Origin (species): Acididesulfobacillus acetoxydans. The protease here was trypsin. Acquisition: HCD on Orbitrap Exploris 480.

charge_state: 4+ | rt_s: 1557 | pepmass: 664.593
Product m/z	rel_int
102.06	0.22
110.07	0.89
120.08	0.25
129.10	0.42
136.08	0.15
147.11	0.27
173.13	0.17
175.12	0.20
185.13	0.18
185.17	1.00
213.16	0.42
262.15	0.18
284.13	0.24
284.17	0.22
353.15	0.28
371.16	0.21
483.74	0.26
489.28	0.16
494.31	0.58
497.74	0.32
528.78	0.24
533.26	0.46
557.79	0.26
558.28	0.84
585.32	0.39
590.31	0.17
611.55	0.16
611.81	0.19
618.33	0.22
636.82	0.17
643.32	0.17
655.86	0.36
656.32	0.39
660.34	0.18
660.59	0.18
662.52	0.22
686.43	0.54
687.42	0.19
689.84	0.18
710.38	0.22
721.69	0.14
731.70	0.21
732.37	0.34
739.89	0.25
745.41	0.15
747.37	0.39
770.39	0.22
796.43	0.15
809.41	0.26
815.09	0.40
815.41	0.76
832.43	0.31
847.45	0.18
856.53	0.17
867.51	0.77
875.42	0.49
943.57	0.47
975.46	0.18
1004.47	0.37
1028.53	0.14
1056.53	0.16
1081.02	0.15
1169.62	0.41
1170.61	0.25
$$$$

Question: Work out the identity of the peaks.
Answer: 102.06 imm. E, 110.07 imm. H, 129.10 y1-H2O+, 136.08 imm. Y, 147.11 y1+, 185.17 a2+, 213.16 b2+, 284.17 y2+, 494.31 y4+, 497.74 b9++, 533.26 b10++, 611.55 y22++++, 611.81 y22++++ isotope, 660.34 parent-NH3++++, 660.59 parent-NH3++++ isotope, 689.84 y12++, 710.38 y6+, 731.70 y20+++, 732.37 b14++, 847.45 y7+, 1028.53 y19++

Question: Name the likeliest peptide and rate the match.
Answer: LVSYHEAGHALVGEMLTHTDPLHK (99%)
Looks chimeric with: VKDAHMFVGALPGESIEQEENISR (4+), giving 175.12 y1+, 262.15 y2+, 489.28 y4+, 618.33 y5+, 747.37 y6+, 875.42 y7+, 1004.47 y8+, 1056.53 b10+, 1169.62 b11+